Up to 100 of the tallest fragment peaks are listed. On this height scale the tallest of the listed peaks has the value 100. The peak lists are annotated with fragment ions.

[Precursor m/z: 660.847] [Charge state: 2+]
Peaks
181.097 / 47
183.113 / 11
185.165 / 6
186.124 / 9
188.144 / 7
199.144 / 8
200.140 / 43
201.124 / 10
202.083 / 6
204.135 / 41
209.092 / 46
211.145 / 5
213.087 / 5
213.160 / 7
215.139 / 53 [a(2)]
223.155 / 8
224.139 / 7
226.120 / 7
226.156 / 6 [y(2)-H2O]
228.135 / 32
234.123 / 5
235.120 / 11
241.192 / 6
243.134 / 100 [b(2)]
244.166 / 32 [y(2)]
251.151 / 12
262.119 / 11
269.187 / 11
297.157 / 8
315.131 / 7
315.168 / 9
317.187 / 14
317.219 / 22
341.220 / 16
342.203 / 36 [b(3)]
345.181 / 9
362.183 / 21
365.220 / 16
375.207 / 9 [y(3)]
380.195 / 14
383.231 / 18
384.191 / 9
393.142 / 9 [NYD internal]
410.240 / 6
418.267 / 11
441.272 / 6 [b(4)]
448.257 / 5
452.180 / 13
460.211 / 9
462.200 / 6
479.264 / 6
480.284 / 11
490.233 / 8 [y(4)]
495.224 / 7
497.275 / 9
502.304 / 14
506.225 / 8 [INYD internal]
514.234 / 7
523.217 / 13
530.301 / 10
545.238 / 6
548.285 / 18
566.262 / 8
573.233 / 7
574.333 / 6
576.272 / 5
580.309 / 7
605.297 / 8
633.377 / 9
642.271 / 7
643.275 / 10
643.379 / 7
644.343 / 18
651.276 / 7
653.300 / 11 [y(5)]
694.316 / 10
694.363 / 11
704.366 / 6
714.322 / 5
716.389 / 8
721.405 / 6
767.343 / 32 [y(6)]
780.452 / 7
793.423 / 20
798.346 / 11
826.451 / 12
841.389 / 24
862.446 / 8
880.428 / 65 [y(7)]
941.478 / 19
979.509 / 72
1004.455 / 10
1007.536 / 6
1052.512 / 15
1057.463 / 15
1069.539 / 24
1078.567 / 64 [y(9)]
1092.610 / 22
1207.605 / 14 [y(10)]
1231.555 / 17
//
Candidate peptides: {"IEVVINYDMPK": "firm, 99%"}
Theoretical neutral mass: 1319.6795 Da; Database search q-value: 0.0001; Source protein: ATP-dependent RNA helicase DRS1 (DRS1, P32892); Protein positions: 548-558; Protein's organism: Saccharomyces cerevisiae

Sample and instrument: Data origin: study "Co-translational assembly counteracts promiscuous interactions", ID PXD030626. The sample material stems from Saccharomyces cerevisiae. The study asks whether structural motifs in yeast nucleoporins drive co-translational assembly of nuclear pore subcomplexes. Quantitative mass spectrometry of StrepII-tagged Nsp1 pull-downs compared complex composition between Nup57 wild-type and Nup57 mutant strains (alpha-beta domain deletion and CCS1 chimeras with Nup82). Strep-Tactin affinity pull-down eluates reduced (TCEP), alkylated (IAA), S-trap tryptic digestion, OASIS desalting; nano-LC C18 (50 cm) 90 min gradient, data-dependent HCD on Orbitrap Fusion Lumos. Sample conditions: material: affinity pull-down eluate. Digestion enzyme: trypsin. The data come from Orbitrap Fusion Lumos. Fragments with a clear isotope pattern were recalculated as singly charged ions.